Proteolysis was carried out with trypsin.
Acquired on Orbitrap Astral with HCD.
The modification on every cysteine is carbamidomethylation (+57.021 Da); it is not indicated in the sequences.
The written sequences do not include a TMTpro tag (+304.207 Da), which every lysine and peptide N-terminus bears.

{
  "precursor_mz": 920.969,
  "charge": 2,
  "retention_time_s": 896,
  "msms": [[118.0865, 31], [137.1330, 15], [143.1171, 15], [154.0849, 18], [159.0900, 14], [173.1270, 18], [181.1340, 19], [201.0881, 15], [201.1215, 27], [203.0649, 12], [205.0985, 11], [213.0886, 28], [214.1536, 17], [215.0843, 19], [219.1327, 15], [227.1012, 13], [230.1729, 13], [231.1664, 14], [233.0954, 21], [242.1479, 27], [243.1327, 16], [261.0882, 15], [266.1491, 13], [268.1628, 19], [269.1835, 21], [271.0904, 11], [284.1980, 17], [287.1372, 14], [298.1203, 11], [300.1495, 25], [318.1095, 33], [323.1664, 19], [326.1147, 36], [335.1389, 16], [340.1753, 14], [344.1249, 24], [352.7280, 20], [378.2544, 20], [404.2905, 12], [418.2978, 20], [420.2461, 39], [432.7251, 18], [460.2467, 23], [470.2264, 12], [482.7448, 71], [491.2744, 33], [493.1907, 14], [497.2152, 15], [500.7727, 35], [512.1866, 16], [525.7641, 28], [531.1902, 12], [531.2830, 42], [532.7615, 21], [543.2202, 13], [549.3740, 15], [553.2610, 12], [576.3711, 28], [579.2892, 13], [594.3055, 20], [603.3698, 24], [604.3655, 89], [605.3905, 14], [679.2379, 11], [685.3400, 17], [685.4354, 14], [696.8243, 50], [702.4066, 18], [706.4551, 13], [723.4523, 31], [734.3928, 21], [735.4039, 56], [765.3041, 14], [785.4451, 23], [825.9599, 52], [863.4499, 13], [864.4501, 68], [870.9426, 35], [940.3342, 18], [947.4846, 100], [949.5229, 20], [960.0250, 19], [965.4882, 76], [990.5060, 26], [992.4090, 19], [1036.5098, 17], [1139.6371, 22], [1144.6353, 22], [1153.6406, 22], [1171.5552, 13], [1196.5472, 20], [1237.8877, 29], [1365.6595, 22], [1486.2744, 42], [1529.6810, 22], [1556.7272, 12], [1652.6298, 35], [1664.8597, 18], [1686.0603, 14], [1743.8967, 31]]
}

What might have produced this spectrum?
DAIMETMADQIVTV (firm)

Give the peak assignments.
118.0865 is y1, 201.1215 is y2-H2O, 219.1327 is y2, 318.1095 is MAD internal, 420.2461 is b1, 491.2744 is b2, 576.3711 is a3, 604.3655 is b3, 735.4039 is b4, 864.4501 is b5, 947.4846 is b6-H2O, 965.4882 is b6

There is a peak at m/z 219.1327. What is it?
mz=219.1327; ion=y2; description=the last 2 residues (TV), charge 1+